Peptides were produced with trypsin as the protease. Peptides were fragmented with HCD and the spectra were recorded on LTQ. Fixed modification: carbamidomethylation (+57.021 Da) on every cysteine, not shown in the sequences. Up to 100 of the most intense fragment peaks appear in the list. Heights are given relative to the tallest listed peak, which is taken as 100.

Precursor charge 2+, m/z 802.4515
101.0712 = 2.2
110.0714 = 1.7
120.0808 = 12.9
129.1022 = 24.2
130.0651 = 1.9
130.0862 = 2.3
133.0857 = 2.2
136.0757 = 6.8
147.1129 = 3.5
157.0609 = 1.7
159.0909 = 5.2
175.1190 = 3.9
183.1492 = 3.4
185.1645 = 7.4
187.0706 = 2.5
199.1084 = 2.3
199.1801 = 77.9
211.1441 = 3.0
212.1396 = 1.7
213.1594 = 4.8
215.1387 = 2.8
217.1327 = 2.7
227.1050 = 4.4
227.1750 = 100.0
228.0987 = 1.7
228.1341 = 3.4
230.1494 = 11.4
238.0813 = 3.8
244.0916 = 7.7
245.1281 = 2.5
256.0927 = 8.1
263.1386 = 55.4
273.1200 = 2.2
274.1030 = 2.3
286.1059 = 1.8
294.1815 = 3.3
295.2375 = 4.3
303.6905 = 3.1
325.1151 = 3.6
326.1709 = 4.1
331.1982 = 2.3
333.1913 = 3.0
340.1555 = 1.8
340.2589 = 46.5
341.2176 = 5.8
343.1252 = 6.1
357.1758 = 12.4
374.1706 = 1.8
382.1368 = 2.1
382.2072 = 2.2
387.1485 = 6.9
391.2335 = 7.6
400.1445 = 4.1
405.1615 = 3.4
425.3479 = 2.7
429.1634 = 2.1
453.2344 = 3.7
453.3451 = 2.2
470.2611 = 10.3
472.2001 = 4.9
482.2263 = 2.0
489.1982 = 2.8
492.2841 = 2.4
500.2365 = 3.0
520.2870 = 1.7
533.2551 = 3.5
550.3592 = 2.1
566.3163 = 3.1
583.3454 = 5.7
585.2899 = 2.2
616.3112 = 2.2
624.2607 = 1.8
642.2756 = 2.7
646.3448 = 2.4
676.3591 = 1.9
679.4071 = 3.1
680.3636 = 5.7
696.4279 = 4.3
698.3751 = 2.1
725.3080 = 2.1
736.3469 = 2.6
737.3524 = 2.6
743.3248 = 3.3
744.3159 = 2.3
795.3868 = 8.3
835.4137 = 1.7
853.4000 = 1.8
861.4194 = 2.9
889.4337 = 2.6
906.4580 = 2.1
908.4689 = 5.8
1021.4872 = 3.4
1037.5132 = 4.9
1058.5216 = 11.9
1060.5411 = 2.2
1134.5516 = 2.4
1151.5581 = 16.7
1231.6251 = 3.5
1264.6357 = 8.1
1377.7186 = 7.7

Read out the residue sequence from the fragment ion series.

Since the precursor at m/z 802.4515 has charge 2+, its neutral mass is 1602.888 Da.

Beginning at water plus a proton (19.018), read the y ions from the C-terminus:
y2 263.1386: +244.1208 = perhaps F + P, or L/I + M (order unknown)
y3 391.2335: +128.0949 = K
y4 492.2841: +101.0506 = T
y6 680.3636: +188.0795 = perhaps G + M, or S + T (order unknown)
y7 795.3868: +115.0232 = D
y8 908.4689: +113.0821 = L/I
y9 1037.5132: +129.0443 = E
y10 1151.5581: +114.0449 = N
y11 1264.6357: +113.0776 = L/I
y12 1377.7186: +113.0829 = L/I
MH+ minus the last y ion: 226.18 = possibly L/I + L/I

From the N-terminus, the b series, with one proton (1.007) as its origin:
b2 227.1750: +226.1677 = possibly L/I + L/I
b3 340.2589: +113.0839 = L/I
b4 453.3451: +113.0862 = L/I
b6 696.4279: +243.0828 = perhaps D + Q, or E + N, or G + W (order unknown)

These steps get as far as (226.1677 Da)LLNELD(188.0795 Da)TK(244.1208 Da), leaving the gaps open. I and L are not distinguished.

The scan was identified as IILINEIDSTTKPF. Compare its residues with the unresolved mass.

II accounts for the 226.1677 gap (calc. 226.168).
ST accounts for the 188.0795 gap (calc. 188.080).
PF accounts for the 244.1208 gap (calc. 244.121).
Total: 1602.887 Da calculated, 1602.888 Da from the precursor.

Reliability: 99%
Peak labels: 120.0808 = immonium F, 199.1801 = a2+, 212.1396 = int(TK-H2O), 227.1750 = b2+, 228.1341 = int(IN), 230.1494 = int(TK), 244.0916 = int(NE), 245.1281 = y2-H2O+, 263.1386 = y2+, 331.1982 = int(TTK), 340.2589 = b3+, 341.2176 = int(LIN), 357.1758 = int(INE), 391.2335 = y3+, 405.1615 = int(DSTT), 425.3479 = a4+, 453.3451 = b4+, 470.2611 = int(LINE), 472.2001 = int(NEID), 492.2841 = y4+, 550.3592 = b5-NH3+, 679.4071 = b6-NH3+, 680.3636 = y6+, 696.4279 = b6+, 795.3868 = y7+, 908.4689 = y8+, 1037.5132 = y9+, 1151.5581 = y10+, 1264.6357 = y11+, 1377.7186 = y12+